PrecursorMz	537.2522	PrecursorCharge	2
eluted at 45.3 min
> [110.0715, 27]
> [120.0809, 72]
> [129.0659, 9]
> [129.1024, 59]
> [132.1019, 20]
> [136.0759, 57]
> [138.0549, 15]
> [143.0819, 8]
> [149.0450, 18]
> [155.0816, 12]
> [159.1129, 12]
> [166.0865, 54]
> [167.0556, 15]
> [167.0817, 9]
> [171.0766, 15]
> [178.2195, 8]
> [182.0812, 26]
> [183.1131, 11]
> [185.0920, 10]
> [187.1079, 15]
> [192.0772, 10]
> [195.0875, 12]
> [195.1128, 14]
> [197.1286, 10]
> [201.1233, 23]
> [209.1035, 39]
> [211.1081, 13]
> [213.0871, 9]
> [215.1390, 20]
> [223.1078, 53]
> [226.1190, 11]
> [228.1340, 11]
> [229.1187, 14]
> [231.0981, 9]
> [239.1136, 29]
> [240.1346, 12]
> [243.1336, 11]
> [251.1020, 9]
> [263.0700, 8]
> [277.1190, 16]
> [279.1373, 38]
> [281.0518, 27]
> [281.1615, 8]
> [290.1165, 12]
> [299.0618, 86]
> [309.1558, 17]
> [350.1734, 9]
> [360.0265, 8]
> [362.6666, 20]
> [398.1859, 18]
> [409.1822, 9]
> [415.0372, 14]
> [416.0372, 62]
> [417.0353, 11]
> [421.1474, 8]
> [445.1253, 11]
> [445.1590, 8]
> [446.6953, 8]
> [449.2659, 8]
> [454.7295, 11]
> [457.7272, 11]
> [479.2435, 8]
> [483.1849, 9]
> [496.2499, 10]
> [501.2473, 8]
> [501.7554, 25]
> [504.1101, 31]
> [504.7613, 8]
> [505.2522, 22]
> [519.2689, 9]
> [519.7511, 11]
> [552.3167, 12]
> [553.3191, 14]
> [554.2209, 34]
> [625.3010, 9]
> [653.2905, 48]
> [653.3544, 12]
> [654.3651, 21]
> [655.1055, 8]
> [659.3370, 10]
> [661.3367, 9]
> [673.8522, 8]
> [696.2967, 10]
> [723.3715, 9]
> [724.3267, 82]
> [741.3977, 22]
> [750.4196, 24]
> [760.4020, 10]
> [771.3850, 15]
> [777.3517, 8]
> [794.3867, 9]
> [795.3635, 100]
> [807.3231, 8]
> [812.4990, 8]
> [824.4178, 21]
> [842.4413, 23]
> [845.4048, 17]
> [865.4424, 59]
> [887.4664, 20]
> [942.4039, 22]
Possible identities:
* THEDAVAAM[+15.9949]L [99%]
PTMs: oxidation on M9; Calculated mass: 1072.4859 Da; Error: +3.7 ppm; Matched intensity: 27%; Bonds covered: 7 of 9; Organism: Homo sapiens; Order taken from the database: T1-H2, E3-D4
Fragment assignments: b8 at 795.3635, b7 at 724.3267, b6 at 653.2905, y2 at 279.1373, b5 at 554.2209, b2 at 239.1136, immonium H at 110.0715, b9 at 942.4039, precursor-CH4SO(2+) at 505.2522, y1 at 132.1019, y2-CH4SO at 215.1390, b7(2+) at 362.6666, b8(2+) at 398.1859, y8-CH4SO at 771.3850, internal AAM[+15.9949] at 290.1165, b4 at 483.1849, y3 at 350.1734, b8-H2O at 777.3517

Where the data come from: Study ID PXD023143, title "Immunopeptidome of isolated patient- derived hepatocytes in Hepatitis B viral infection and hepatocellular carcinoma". Origin (species): Homo sapiens. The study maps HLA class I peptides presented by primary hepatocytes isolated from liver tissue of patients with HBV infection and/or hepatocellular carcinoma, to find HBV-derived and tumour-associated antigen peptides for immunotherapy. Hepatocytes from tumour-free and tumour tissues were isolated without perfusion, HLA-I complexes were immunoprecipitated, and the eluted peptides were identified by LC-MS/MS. Recorded for this sample: extract: HLA-I bound peptides (immunoprecipitation). No digest: the peptides were measured without adding a protease. The mass spectrometer used was Orbitrap Fusion Lumos, with HCD as the fragmentation method.